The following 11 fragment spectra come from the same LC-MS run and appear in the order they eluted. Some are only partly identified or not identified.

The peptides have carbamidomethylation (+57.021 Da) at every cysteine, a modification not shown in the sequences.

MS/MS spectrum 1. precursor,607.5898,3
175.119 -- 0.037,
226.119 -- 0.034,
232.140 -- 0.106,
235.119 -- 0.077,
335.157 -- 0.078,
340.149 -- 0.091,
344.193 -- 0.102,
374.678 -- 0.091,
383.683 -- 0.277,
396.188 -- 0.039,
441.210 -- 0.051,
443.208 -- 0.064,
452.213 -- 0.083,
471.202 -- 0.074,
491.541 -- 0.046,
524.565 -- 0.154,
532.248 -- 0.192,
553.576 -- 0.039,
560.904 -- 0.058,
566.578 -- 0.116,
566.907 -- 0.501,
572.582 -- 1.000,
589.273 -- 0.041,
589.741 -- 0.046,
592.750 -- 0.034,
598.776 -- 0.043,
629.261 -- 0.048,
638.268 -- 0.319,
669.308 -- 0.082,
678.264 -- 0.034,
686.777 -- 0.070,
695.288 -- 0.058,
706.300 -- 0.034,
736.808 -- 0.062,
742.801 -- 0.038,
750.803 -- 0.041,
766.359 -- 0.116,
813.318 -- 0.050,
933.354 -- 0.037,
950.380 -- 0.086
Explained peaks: no ion series assigned
Suggested sequence: no reliable match

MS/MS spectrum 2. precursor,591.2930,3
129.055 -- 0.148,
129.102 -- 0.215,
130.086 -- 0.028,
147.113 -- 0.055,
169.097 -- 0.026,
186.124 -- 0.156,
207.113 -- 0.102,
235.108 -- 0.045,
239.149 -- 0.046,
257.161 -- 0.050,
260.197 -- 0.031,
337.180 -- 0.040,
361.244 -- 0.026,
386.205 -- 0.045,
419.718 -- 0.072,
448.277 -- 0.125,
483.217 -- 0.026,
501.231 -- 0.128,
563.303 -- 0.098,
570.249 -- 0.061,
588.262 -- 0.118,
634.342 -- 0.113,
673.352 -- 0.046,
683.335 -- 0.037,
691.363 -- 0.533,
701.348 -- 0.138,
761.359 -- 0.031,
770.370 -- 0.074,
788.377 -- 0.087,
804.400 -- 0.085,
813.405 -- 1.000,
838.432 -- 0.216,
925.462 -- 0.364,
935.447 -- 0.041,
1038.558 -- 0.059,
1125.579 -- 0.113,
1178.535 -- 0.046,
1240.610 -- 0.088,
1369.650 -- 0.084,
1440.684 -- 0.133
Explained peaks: no ion series assigned
Suggested sequence: none found

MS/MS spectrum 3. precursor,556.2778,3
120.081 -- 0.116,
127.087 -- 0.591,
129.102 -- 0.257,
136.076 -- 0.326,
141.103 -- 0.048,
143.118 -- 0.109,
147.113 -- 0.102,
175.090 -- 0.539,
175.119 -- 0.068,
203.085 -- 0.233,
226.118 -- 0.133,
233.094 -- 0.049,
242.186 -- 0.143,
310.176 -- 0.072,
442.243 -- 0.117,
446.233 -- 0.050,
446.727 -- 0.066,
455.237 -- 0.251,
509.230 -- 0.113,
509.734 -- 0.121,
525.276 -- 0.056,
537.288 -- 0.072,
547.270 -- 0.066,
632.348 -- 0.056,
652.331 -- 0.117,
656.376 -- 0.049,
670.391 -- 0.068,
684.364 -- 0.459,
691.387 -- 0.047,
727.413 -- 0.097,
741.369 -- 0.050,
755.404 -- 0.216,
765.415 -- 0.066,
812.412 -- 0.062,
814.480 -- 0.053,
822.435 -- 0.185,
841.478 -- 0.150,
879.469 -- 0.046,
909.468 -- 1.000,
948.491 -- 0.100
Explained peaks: no ion series assigned
Suggested sequence: no confident match

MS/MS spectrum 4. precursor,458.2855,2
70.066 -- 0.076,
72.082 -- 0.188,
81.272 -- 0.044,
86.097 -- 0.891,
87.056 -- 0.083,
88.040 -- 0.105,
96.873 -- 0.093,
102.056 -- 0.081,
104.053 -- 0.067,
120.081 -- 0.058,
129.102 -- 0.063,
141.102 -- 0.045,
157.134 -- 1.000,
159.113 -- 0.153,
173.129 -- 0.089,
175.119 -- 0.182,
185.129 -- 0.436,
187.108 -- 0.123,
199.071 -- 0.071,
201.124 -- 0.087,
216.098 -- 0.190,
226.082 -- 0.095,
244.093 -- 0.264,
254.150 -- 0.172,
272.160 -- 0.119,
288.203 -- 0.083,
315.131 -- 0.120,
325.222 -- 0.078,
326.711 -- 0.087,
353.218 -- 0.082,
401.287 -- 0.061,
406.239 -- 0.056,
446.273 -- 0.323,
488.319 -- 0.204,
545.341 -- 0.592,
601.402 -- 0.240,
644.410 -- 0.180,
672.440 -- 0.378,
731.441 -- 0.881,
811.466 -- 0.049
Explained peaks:
m/z 175.119: y1 +R
m/z 288.203: y2 +L
m/z 446.273: y4 +SA
m/z 545.341: y5 +V
m/z 644.410: y6 +V
m/z 731.441: y7 +S
m/z 185.129: b2 +AL
m/z 272.160: b3 +S
m/z 254.150: b3-18
m/z 353.218: b4-18
m/z 157.134: a2
m/z 159.113: internal SV-28
m/z 173.129: internal LS-28
m/z 187.108: internal SV
m/z 201.124: internal LS
m/z 72.082: imm V
m/z 86.097: imm L/I
Suggested sequence: ALSVVSALR
Reliability: 95%
Probably mixed in: NEALSLLR/2 at m/z 458.27, with b2 244.093, b3 315.131, y3 401.287, y4 488.319, y5 601.402, y6 672.440

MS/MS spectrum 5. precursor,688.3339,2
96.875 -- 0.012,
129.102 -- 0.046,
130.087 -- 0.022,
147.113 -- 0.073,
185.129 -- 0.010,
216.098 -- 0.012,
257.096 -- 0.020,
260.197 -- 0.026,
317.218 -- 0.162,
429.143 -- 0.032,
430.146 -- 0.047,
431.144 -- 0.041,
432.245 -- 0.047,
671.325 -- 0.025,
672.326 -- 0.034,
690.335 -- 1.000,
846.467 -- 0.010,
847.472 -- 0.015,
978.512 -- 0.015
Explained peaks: no ion series assigned
Suggested sequence: not identified

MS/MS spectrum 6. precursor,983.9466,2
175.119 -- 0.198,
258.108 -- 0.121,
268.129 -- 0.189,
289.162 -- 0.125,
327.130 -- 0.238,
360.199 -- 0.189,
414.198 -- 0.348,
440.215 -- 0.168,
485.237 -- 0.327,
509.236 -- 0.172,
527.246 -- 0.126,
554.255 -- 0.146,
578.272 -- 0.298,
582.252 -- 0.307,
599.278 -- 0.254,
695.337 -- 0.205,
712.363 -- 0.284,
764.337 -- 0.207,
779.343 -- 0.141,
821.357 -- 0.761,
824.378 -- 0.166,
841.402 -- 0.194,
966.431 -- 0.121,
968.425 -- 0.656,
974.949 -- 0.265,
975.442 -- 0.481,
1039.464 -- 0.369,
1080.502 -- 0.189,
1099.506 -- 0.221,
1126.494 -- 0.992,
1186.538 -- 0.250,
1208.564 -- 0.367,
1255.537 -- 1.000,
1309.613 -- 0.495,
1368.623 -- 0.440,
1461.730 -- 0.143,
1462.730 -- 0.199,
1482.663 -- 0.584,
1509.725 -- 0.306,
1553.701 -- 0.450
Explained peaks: no ion series assigned
Suggested sequence: unknown
Part of the spectrum fits: EQSISITGASTLSDSEVDK/2 at m/z 983.97, with b2 258.108, y7 779.343, y10 1080.502, y12 1208.564, y13 1309.613, y15 1509.725

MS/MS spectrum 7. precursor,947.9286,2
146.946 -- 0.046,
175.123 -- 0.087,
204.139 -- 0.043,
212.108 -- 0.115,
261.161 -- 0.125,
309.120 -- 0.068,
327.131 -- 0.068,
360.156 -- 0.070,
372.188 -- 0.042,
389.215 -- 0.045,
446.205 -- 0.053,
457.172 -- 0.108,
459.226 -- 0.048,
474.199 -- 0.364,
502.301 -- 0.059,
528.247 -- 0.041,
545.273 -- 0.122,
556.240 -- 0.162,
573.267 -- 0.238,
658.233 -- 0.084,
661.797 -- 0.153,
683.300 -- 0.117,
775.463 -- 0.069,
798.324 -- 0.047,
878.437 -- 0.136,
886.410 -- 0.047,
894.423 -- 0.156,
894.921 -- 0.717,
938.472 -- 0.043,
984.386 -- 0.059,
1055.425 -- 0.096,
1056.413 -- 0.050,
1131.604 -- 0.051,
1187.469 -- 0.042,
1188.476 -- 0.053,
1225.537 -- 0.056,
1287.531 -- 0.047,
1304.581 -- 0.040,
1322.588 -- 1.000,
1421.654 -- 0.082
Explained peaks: no ion series assigned
Suggested sequence: no peptide assigned

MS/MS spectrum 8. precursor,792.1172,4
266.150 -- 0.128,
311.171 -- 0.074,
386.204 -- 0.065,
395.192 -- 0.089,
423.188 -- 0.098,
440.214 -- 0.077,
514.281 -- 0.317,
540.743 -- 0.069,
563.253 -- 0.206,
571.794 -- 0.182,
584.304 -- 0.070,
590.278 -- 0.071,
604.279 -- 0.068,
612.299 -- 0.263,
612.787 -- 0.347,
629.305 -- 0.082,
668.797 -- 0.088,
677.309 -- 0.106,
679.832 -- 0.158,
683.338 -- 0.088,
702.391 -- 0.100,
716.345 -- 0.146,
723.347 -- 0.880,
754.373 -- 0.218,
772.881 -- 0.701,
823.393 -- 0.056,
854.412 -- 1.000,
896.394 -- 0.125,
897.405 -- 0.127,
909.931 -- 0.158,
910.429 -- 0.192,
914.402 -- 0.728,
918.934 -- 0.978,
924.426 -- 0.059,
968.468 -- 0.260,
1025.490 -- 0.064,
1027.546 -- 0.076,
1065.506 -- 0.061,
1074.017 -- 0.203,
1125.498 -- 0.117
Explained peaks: no ion series assigned
Suggested sequence: not identified

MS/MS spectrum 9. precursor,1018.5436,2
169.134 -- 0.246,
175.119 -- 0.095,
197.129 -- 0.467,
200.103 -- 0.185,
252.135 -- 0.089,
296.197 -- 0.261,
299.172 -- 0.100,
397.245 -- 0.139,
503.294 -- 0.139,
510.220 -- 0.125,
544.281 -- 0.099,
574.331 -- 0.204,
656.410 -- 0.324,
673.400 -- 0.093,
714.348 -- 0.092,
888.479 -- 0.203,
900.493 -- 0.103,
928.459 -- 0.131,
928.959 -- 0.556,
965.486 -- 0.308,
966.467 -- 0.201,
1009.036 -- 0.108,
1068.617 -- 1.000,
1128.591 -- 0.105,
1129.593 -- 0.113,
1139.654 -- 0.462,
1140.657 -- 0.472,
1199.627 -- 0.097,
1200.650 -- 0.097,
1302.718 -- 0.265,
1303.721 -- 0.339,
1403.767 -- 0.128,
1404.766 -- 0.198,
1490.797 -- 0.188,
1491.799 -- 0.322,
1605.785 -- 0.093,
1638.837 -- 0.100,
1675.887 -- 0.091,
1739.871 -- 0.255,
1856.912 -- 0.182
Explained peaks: no ion series assigned
Suggested sequence: no peptide assigned

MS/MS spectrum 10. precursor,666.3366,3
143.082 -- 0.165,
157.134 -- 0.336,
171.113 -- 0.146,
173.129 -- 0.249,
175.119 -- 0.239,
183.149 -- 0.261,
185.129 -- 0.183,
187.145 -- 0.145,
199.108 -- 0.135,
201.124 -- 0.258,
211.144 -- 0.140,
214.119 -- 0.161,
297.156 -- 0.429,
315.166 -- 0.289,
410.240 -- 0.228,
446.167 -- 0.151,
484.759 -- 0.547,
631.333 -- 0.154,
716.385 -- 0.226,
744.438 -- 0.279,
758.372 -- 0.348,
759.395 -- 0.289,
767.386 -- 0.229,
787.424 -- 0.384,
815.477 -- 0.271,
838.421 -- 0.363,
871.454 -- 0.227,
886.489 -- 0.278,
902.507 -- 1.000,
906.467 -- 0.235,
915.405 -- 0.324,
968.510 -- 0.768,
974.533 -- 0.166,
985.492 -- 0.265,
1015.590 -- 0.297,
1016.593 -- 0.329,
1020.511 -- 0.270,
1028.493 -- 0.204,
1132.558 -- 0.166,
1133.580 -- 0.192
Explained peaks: no ion series assigned
Suggested sequence: unassigned
Part of the spectrum fits: AAATISANASAIIR/2 at m/z 665.38, with b2 143.082, y1 175.119, b3 214.119, b4 315.166, y7 744.438, y8 815.477, y9 902.507, y10 1015.590

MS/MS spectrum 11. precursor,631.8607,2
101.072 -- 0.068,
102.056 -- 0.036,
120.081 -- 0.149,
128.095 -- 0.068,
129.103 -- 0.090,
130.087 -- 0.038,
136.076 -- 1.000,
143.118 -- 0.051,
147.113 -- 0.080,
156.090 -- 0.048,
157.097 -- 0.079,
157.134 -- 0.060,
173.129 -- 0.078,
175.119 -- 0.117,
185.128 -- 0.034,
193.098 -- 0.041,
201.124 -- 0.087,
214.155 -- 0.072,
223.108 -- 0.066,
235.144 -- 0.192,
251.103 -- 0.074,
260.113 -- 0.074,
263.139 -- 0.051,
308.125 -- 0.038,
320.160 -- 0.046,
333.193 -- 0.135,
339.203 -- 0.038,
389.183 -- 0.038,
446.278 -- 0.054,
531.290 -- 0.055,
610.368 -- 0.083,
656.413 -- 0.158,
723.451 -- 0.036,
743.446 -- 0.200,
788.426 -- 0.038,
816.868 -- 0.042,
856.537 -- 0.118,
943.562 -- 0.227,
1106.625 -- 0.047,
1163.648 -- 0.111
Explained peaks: no ion series assigned
Suggested sequence: no peptide assigned

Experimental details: Recorded for this sample: organism: Synechococcus; treatment: cyanophage infection. Peptides were produced with trypsin as the protease. Acquisition details: instrument Q Exactive, fragmentation HCD.